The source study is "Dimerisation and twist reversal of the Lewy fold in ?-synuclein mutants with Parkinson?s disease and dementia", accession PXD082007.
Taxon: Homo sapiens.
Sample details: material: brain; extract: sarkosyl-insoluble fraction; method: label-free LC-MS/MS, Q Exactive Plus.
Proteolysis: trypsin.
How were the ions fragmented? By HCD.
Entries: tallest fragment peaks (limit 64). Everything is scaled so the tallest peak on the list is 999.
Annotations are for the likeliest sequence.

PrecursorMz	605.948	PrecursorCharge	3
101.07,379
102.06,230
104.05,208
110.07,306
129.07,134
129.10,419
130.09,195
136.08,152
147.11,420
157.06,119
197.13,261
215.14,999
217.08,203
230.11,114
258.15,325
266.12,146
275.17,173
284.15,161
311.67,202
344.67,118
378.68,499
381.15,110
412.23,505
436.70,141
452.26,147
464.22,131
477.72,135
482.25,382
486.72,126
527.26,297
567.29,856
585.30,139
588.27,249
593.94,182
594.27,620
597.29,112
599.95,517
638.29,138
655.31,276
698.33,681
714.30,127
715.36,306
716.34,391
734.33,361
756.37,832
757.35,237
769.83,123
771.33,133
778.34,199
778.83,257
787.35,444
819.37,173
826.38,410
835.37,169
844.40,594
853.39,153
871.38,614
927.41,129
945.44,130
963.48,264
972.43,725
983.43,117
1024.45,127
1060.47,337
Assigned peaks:
147.11: y1 +K
275.17: y2 +Q
412.23: y3 +H
527.26: y4 +D
655.31: y5 +Q
756.37: y6 +T
378.68: y6++
871.38: y7 +D
972.43: y8 +T
486.72: y8++
787.35: y13++
585.30: b5
716.34: b6 +M
844.40: b7 +Q
945.44: b8 +T
1060.47: b9 +D
771.33: b13++
835.37: b14++ +Q
129.10: y1-H2O
130.09: y1-NH3
258.15: y2-NH3
638.29: y5-NH3
853.39: y7-H2O
477.72: y8-H2O++
778.34: y13-H2O++
778.83: y13-NH3++
452.26: b4-H2O
567.29: b5-H2O
284.15: b5-H2O++
698.33: b6-H2O
826.38: b7-H2O
464.22: b8-H2O++
102.06: a1
215.14: a2
599.95: precursor-H2O+++
217.08: TD internal
230.11: QT internal
266.12: HQ internal
381.15: QDH internal
101.07: immonium Q
104.05: immonium M
110.07: immonium H
Candidate sequences:
#1 ELARDMQTDTQDHQK - 99%
Bonds covered: 11 of 14
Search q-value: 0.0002
From protein: NCK-interacting protein with SH3 domain (NCKIPSD, Q9NZQ3)
Protein's organism: Homo sapiens
Precursor neutral mass: 1814.822 Da
Cleavage: one end was not made by the enzyme